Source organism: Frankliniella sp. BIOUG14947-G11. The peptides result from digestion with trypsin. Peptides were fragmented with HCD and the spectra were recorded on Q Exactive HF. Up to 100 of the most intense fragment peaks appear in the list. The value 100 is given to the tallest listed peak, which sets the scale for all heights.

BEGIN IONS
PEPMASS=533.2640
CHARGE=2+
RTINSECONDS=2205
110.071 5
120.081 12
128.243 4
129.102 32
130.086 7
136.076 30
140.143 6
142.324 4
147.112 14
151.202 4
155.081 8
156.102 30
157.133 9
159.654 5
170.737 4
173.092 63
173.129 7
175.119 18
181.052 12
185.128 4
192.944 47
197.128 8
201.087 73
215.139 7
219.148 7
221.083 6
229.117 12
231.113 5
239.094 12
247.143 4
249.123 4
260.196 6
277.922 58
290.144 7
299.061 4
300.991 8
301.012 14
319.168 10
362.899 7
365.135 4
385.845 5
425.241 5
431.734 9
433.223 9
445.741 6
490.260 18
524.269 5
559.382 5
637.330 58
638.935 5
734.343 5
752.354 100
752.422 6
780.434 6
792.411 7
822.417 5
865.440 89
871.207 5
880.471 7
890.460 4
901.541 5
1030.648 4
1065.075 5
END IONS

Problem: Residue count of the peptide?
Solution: 8 residues.

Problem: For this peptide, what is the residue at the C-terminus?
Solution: The residue is arginine (R).

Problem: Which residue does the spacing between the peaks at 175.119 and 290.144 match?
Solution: They sit 115.025 apart, and that matches aspartate (D) (residue mass 115.027).

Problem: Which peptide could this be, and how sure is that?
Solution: AEIDFK(+72.02)DR
ID confidence: 90%

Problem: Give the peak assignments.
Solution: 752.354 is y5, 865.440 is y6, 201.087 is b2, 173.092 is a2, 637.330 is y4, 490.260 is y3, 175.119 is y1, 120.081 is imm(F), 229.117 is int(ID), 319.168 is y4^2+, 433.223 is y6^2+, 290.144 is y2, 734.343 is y5-H2O